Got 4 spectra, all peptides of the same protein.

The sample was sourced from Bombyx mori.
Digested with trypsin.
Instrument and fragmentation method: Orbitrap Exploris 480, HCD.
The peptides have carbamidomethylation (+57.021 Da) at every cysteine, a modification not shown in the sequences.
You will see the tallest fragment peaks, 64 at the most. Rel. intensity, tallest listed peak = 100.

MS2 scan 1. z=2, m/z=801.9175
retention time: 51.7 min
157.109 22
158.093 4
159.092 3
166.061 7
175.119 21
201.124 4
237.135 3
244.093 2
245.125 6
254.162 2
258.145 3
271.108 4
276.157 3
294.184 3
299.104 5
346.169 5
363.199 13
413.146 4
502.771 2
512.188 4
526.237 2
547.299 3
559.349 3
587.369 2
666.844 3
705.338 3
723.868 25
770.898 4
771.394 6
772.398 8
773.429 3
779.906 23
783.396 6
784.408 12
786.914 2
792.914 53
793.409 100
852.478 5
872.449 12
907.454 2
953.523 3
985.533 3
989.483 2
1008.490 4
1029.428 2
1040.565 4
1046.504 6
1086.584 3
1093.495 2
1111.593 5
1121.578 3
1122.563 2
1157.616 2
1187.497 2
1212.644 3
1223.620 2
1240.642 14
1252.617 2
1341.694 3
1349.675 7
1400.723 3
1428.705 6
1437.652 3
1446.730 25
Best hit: RPPMLTGVTSAETSR
Estimated confidence: 99%
Assigned peaks:
157.109 22 <y(1)-H2O>
158.093 4 <y(1)-NH3>
159.092 3 <unknown>
166.061 7 <unknown>
175.119 21 <y(1)>
201.124 4 <internal VT>
237.135 3 <b(2)-NH3>
244.093 2 <unknown>
245.125 6 <y(2)-NH3>
254.162 2 <b(2)>
258.145 3 <internal TGV>
271.108 4 <unknown>
276.157 3 <unknown>
294.184 3 <unknown>
299.104 5 <unknown>
346.169 5 <y(3)-NH3>
363.199 13 <y(3)>
413.146 4 <unknown>
502.771 2 <unknown>
512.188 4 <unknown>
526.237 2 <unknown>
547.299 3 <b(11)-H2O++>
559.349 3 <unknown>
587.369 2 <unknown>
666.844 3 <unknown>
705.338 3 <unknown>
723.868 25 <y(14)++>
770.898 4 <unknown>
771.394 6 <unknown>
772.398 8 <unknown>
773.429 3 <unknown>
779.906 23 <unknown>
783.396 6 <unknown>
784.408 12 <unknown>
786.914 2 <unknown>
792.914 53 <precursor-H2O++>
793.409 100 <precursor-NH3++>
852.478 5 <b(8)>
872.449 12 <unknown>
907.454 2 <y(9)>
953.523 3 <b(9)>
985.533 3 <unknown>
989.483 2 <unknown>
1008.490 4 <y(10)>
1029.428 2 <unknown>
1040.565 4 <b(10)>
1046.504 6 <unknown>
1086.584 3 <unknown>
1093.495 2 <unknown>
1111.593 5 <b(11)>
1121.578 3 <y(11)>
1122.563 2 <unknown>
1157.616 2 <unknown>
1187.497 2 <unknown>
1212.644 3 <a(12)>
1223.620 2 <b(12)-NH3>
1240.642 14 <b(12)>
1252.617 2 <y(12)>
1341.694 3 <b(13)>
1349.675 7 <y(13)>
1400.723 3 <a(14)>
1428.705 6 <b(14)>
1437.652 3 <unknown>
1446.730 25 <y(14)>

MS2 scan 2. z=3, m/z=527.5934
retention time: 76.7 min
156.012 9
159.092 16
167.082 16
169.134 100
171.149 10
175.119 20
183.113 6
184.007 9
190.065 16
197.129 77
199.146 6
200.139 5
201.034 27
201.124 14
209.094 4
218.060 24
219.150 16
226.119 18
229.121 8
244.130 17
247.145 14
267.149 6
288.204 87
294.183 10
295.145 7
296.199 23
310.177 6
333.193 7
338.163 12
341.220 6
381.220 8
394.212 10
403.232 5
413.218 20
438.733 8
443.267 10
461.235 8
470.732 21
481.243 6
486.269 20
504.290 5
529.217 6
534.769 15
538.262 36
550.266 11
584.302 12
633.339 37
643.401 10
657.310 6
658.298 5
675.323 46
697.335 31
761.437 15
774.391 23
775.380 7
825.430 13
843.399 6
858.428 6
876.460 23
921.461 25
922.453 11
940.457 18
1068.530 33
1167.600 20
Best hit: GCPVVFFVHGGNYK
Estimated confidence: 99%
Assigned peaks:
156.012 9 <unknown>
159.092 16 <unknown>
167.082 16 <unknown>
169.134 100 <unknown>
171.149 10 <unknown>
175.119 20 <unknown>
183.113 6 <unknown>
184.007 9 <unknown>
190.065 16 <a(2)>
197.129 77 <unknown>
199.146 6 <unknown>
200.139 5 <unknown>
201.034 27 <unknown>
201.124 14 <unknown>
209.094 4 <unknown>
218.060 24 <b(2)>
219.150 16 <unknown>
226.119 18 <unknown>
229.121 8 <unknown>
244.130 17 <unknown>
247.145 14 <unknown>
267.149 6 <unknown>
288.204 87 <unknown>
294.183 10 <unknown>
295.145 7 <unknown>
296.199 23 <internal PVV>
310.177 6 <y(2)>
333.193 7 <unknown>
338.163 12 <y(6)++>
341.220 6 <unknown>
381.220 8 <unknown>
394.212 10 <internal VFF>
403.232 5 <unknown>
413.218 20 <unknown>
438.733 8 <unknown>
443.267 10 <internal PVVF>
461.235 8 <y(8)++>
470.732 21 <unknown>
481.243 6 <y(4)>
486.269 20 <unknown>
504.290 5 <unknown>
529.217 6 <unknown>
534.769 15 <y(9)++>
538.262 36 <y(5)>
550.266 11 <unknown>
584.302 12 <y(10)++>
633.339 37 <unknown>
643.401 10 <unknown>
657.310 6 <unknown>
658.298 5 <y(6)-NH3>
675.323 46 <y(6)>
697.335 31 <unknown>
761.437 15 <unknown>
774.391 23 <y(7)>
775.380 7 <unknown>
825.430 13 <unknown>
843.399 6 <unknown>
858.428 6 <unknown>
876.460 23 <unknown>
921.461 25 <y(8)>
922.453 11 <unknown>
940.457 18 <unknown>
1068.530 33 <y(9)>
1167.600 20 <y(10)>

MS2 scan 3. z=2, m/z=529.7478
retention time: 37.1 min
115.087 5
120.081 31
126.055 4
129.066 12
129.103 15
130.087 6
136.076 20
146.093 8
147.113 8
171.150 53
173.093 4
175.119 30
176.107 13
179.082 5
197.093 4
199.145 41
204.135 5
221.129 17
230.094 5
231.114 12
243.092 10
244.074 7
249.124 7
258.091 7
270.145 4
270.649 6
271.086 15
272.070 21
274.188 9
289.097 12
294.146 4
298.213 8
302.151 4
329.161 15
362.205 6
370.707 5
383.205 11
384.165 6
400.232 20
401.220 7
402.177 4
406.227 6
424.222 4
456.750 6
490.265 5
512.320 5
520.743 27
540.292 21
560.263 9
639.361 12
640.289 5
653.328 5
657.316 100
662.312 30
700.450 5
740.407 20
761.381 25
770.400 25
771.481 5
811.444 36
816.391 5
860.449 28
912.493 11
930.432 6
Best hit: QCLPCPQR
Estimated confidence: 99%
Assigned peaks:
115.087 5 <unknown>
120.081 31 <unknown>
126.055 4 <unknown>
129.066 12 <unknown>
129.103 15 <unknown>
130.087 6 <unknown>
136.076 20 <unknown>
146.093 8 <unknown>
147.113 8 <unknown>
171.150 53 <unknown>
173.093 4 <unknown>
175.119 30 <y(1)>
176.107 13 <unknown>
179.082 5 <unknown>
197.093 4 <unknown>
199.145 41 <unknown>
204.135 5 <unknown>
221.129 17 <unknown>
230.094 5 <unknown>
231.114 12 <unknown>
243.092 10 <unknown>
244.074 7 <unknown>
249.124 7 <unknown>
258.091 7 <unknown>
270.145 4 <unknown>
270.649 6 <unknown>
271.086 15 <b(2)-H2O>
272.070 21 <b(2)-NH3>
274.188 9 <unknown>
289.097 12 <b(2)>
294.146 4 <unknown>
298.213 8 <unknown>
302.151 4 <unknown>
329.161 15 <y(5)++>
362.205 6 <unknown>
370.707 5 <unknown>
383.205 11 <y(3)-NH3>
384.165 6 <unknown>
400.232 20 <y(3)>
401.220 7 <unknown>
402.177 4 <unknown>
406.227 6 <unknown>
424.222 4 <unknown>
456.750 6 <unknown>
490.265 5 <unknown>
512.320 5 <unknown>
520.743 27 <precursor-H2O++>
540.292 21 <unknown>
560.263 9 <y(4)>
639.361 12 <unknown>
640.289 5 <y(5)-NH3>
653.328 5 <unknown>
657.316 100 <y(5)>
662.312 30 <unknown>
700.450 5 <unknown>
740.407 20 <unknown>
761.381 25 <unknown>
770.400 25 <y(6)>
771.481 5 <unknown>
811.444 36 <unknown>
816.391 5 <unknown>
860.449 28 <unknown>
912.493 11 <unknown>
930.432 6 <y(7)>
Another precursor seems to contribute: VVVVGDQSAGK (2+, m/z 529.80): 147.113 = y(1) | 199.145 = b(2) | 204.135 = y(2) | 298.213 = b(3) | 362.205 = y(4) | 490.265 = y(5) | 662.312 = y(7) | 761.381 = y(8) | 860.449 = y(9)

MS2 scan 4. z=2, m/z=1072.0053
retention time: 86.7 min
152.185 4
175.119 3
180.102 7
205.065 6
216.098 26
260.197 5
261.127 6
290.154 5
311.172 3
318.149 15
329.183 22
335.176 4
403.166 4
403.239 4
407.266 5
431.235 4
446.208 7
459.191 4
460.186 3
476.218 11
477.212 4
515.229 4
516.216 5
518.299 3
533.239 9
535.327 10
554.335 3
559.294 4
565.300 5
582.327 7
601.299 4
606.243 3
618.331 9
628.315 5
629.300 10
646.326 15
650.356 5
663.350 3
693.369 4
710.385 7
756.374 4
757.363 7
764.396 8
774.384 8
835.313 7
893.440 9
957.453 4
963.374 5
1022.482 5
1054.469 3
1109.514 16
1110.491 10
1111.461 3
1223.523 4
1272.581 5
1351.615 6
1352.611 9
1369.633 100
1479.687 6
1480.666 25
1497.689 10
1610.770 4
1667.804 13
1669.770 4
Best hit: TNLM[+15.9949]GLQPYSEENDQFLK
Estimated confidence: 99%
Assigned peaks:
152.185 4 <unknown>
175.119 3 <unknown>
180.102 7 <unknown>
205.065 6 <internal M[+15.9949]G>
216.098 26 <b(2)>
260.197 5 <y(2)>
261.127 6 <internal LM[+15.9949]>
290.154 5 <unknown>
311.172 3 <b(3)-H2O>
318.149 15 <internal LM[+15.9949]G>
329.183 22 <b(3)>
335.176 4 <unknown>
403.166 4 <unknown>
403.239 4 <unknown>
407.266 5 <y(3)>
431.235 4 <internal LM[+15.9949]GL>
446.208 7 <internal M[+15.9949]GLQ>
459.191 4 <b(4)-NH3>
460.186 3 <unknown>
476.218 11 <b(4)>
477.212 4 <unknown>
515.229 4 <b(5)-H2O>
516.216 5 <b(5)-NH3>
518.299 3 <y(4)-NH3>
533.239 9 <b(5)>
535.327 10 <y(4)>
554.335 3 <unknown>
559.294 4 <unknown>
565.300 5 <unknown>
582.327 7 <b(6)-CH4SO>
601.299 4 <unknown>
606.243 3 <internal PYSEE>
618.331 9 <a(6)>
628.315 5 <b(6)-H2O>
629.300 10 <b(6)-NH3>
646.326 15 <b(6)>
650.356 5 <y(5)>
663.350 3 <unknown>
693.369 4 <unknown>
710.385 7 <b(7)-CH4SO>
756.374 4 <b(7)-H2O>
757.363 7 <b(7)-NH3>
764.396 8 <y(6)>
774.384 8 <b(7)>
835.313 7 <unknown>
893.440 9 <y(7)>
957.453 4 <unknown>
963.374 5 <unknown>
1022.482 5 <y(8)>
1054.469 3 <unknown>
1109.514 16 <y(9)>
1110.491 10 <unknown>
1111.461 3 <unknown>
1223.523 4 <unknown>
1272.581 5 <y(10)>
1351.615 6 <y(11)-H2O>
1352.611 9 <y(11)-NH3>
1369.633 100 <y(11)>
1479.687 6 <y(12)-H2O>
1480.666 25 <y(12)-NH3>
1497.689 10 <y(12)>
1610.770 4 <y(13)>
1667.804 13 <y(14)>
1669.770 4 <unknown>

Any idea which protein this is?
Carboxylesterase (732947, Q1HQ05).

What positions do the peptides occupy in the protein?
QCLPCPQR (93-100), GCPVVFFVHGGNYK (130-143), RPPMLTGVTSAETSR (348-362), TNLMGLQPYSEENDQFLK (558-575).

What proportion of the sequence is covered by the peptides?
55 of the 691 residues, or 8%.